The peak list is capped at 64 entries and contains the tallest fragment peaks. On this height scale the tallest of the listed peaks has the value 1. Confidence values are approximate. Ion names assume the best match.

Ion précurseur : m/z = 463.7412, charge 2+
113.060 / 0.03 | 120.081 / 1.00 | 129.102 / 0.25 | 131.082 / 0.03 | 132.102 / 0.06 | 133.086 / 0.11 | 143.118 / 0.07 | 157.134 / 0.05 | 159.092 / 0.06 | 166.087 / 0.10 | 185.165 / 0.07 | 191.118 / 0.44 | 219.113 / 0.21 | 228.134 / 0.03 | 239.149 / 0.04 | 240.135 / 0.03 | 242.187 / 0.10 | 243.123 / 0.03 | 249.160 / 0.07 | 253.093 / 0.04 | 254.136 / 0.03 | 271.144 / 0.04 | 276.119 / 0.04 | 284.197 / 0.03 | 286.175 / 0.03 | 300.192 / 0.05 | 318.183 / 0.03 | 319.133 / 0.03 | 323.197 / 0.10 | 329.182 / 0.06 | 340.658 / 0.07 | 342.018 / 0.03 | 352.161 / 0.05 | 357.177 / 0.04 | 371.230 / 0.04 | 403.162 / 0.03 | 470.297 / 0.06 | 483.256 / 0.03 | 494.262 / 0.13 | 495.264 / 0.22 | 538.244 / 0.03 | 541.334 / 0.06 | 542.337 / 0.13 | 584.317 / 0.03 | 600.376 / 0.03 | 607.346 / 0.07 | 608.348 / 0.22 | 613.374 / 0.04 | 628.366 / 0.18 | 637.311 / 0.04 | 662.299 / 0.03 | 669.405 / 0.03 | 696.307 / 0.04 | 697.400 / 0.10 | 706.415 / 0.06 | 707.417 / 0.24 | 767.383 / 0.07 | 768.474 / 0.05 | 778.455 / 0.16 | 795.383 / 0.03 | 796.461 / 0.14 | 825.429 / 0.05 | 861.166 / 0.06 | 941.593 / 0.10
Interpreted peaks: 132.102 [y1 +L] | 483.256 [y4 +HDV] | 825.429 [y7 +GWV] | 696.307 [b6] | 795.383 [b7 +V] | 131.082 [a2] | 767.383 [a7] | 159.092 [W immonium]
Rank 1: TGWVHDVL (probable)
Calculated monoisotopic mass: 925.4658 Da; Intensity explained: 6%; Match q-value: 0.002; From protein: Dipeptidyl peptidase 1 (CTSC, P53634); Location: 123-130; Protein's organism: Homo sapiens; Measured neutral mass: 925.468 Da
Likely interfering peptide: FAVIKEAF [z=2] - 166.087 [y1] | 219.113 [b2] | 318.183 [b3] | 494.262 [y4] | 607.346 [y5] | 706.415 [y6]

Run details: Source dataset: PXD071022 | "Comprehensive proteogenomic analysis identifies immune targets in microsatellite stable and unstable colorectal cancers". The sample was obtained from Homo sapiens. Sample details: material: primary tumor tissue (colon); clinical group: colorectal adenocarcinoma; extract: HLA class I peptides (W6/32 immunoprecipitation). The peptides were measured without protease digestion. Note that the instrument was Orbitrap Ascend.